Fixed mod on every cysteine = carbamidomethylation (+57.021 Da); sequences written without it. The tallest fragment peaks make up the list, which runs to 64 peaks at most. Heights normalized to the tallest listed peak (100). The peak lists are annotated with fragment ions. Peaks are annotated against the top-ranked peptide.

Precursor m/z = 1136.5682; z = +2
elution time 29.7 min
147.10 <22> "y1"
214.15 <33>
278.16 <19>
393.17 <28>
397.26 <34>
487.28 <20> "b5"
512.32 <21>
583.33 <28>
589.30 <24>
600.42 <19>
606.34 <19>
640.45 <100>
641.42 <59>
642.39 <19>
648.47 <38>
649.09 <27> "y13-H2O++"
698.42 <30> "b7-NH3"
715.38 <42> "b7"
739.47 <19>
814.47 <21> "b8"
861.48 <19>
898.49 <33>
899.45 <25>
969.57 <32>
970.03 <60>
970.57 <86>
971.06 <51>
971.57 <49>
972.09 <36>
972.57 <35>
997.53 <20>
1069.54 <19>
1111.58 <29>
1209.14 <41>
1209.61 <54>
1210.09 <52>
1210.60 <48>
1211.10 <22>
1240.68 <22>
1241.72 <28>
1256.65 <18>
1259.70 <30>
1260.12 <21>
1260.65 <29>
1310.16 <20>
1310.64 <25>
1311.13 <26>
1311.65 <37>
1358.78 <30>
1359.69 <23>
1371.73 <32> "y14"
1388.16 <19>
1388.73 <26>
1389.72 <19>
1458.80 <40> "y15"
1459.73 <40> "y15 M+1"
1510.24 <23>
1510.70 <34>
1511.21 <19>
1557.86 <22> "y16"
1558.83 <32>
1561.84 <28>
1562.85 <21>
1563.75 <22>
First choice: TGSQLEVVSGSAEHGNMLASLGK
Match confidence: 90%
Molecular formula: C94H158N28O35S | Error: +2.3 ppm | Bonds covered: 5 of 22 | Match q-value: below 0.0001 | Neutral mass: 2271.122 Da | Residues the ladder does not order: T1-L5, E6-V7, G10-G22

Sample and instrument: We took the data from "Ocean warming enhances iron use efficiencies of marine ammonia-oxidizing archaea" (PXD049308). The sample material stems from Nitrosopumilus maritimus SCM1. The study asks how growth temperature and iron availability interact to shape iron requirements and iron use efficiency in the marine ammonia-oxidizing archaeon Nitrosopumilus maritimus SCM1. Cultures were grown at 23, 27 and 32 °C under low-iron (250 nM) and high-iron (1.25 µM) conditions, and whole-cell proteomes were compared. Sample conditions: strain: SCM1; material: whole cells; medium: trace metal clean medium with 1 mM ammonia. The peptides come from proteins digested with trypsin. Data acquired on Orbitrap Fusion. Low-resolution MS/MS; allow 0.5 m/z on fragment masses.